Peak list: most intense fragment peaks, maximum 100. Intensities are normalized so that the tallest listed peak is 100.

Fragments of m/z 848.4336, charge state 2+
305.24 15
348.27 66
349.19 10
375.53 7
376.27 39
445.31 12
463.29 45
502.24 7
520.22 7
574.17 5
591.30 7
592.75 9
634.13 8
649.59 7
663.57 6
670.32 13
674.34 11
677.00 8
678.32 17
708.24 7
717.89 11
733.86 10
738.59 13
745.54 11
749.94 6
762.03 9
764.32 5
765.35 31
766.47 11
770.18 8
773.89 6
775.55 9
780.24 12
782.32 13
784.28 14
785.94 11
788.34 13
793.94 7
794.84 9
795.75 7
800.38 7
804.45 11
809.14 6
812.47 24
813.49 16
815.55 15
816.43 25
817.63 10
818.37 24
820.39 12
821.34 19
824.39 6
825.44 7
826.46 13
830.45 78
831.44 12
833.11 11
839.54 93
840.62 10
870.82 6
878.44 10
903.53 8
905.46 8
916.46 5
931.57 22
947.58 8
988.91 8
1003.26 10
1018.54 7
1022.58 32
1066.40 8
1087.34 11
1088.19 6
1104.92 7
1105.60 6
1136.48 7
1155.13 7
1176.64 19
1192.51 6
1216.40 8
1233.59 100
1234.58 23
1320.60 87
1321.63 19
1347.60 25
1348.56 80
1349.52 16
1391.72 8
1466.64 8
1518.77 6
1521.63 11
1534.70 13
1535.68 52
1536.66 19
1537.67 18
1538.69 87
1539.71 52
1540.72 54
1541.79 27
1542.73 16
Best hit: (+304.21)-ASPNGSISSAGNSSR - 99%
Modified residues: a TMTpro tag on the N-terminus
Theoretical neutral mass: 1694.8508 Da
Error: +1.1 ppm
Explained intensity: 42%
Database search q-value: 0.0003
From protein: BTB/POZ domain-containing protein 10 (BTBD10, Q9BSF8)
Fragment assignments:
1233.59,y13
839.54,p-H2O^2
1320.60,y14
348.27,a1
463.29,b2 or y4
376.27,b1
1022.58,y11
765.35,y8
1347.60,b12
818.37,b6
1234.58,y13 isotope
931.57,b7
1321.63,y14 isotope
1176.64,b10
678.32,y7
445.31,b2-H2O
766.47,y8 isotope
674.34,b4
1521.63,b14
349.19,y3
878.44,y9
903.53,a7
1018.54,b8
502.24,y5-H2O
800.38,b6-H2O
1136.48,y12
591.30,y6
520.22,y5
1105.60,b9
574.17,y6-NH3

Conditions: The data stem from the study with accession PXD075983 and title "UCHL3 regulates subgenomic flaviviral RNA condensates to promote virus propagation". The sample comes from Homo sapiens. Recorded for this sample: strain: HEK293; material: streptavidin pulldown of cell lysate; extract: biotinylated proteins (BASU proximity labelling, streptavidin enrichment); mixed conditions: ZIKV sfRNA-BoxB or control RNA motif, Zika virus or mock infection. Digested with trypsin. The spectra come from Q Exactive HF, and fragmentation was by CID. Fragment tolerance: 0.5 m/z.